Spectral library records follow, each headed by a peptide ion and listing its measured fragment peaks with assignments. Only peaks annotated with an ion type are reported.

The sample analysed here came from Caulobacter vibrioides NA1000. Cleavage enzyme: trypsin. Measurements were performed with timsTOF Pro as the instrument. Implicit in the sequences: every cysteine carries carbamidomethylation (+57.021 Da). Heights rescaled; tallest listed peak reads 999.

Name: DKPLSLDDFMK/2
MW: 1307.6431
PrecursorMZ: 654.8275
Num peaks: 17
226.118 54 b2-H2O
244.129 21 b2
425.221 56 y3
454.264 12 b4
524.265 19 b5-NH3
540.251 39 y4
641.314 17 PLSLDD internal
645.820 22 p-H2O(2+)
768.355 125 y6
855.390 227 y7
884.445 33 b8
968.479 106 y8
1031.501 16 b9
1047.525 27 y9-H2O
1065.530 999 y9
1193.629 119 y10
1308.651 597 p
Est. probability: 99%

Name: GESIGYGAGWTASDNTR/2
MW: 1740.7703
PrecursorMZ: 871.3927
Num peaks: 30
274.105 47 b3
359.194 28 a4
387.191 23 b4
390.210 72 y3
416.215 41 a5
444.206 29 b5
487.218 43 y4-H2O
505.228 22 y4
539.744 21 y10(2+)
568.253 22 y11(2+)
579.277 32 a6
589.265 137 b6-H2O
592.272 82 y5
607.266 111 b6
649.794 38 y12(2+)
663.298 161 y6
678.294 131 y13(2+)
717.322 66 b8-H2O
764.350 346 y7
792.341 36 b9
950.429 58 y8
978.429 79 b10
1007.455 276 y9
1079.478 115 b11
1135.516 350 y11
1298.581 41 y12
1355.600 99 y13
1468.667 193 y14
1555.710 130 y15
1741.779 999 p
Est. probability: 99%